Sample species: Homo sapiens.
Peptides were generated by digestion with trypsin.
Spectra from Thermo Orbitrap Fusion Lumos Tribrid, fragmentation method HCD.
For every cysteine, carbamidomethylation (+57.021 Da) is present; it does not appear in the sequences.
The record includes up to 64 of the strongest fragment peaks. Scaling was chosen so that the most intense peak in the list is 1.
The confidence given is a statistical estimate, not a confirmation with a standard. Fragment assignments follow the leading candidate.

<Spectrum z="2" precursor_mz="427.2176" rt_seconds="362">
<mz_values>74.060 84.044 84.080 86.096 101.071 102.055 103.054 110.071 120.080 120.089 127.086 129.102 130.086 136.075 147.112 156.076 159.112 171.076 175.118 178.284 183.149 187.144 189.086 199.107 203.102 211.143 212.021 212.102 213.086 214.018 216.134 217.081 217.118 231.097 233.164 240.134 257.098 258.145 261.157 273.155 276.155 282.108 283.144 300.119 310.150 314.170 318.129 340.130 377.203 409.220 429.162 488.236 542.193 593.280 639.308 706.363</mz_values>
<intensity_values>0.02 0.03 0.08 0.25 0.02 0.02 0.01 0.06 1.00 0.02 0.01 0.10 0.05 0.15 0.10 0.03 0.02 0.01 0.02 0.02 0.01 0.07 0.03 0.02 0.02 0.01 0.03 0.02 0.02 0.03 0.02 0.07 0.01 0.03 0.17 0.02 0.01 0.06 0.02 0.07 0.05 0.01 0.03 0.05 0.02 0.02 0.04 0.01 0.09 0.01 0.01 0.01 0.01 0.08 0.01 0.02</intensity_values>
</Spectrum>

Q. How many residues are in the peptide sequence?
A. 7 amino acid residues.

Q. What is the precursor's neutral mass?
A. (m/z − 1.00728) × 2 = 852.421 Da.

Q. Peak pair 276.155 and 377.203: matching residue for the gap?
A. Observed 101.048, residue mass 101.048, matched to threonine (T).

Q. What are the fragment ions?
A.
mz,ion
147.11,y1
276.16,y2
377.20,y3
593.28,y5
706.36,y6
261.16,b2
129.10,y1-H2O
130.09,y1-NH3
258.15,y2-H2O
488.24,y4-H2O
233.16,a2
189.09,int. SE-CO
203.10,int. ET-CO
213.09,int. ET-H2O
217.08,int. SE
231.10,int. ET
300.12,int. SET-H2O
318.13,int. SET
74.06,imm. T
84.04,imm. E-H2O
84.08,imm. K-NH3
86.10,imm. L/I
102.06,imm. E
120.08,imm. F

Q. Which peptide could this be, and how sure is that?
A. FLSETEK
Confidence in the match: firm, 98%

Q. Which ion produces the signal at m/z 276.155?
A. Identity of m/z 276.155: y2 - the last 2 residues (EK), charge 1+.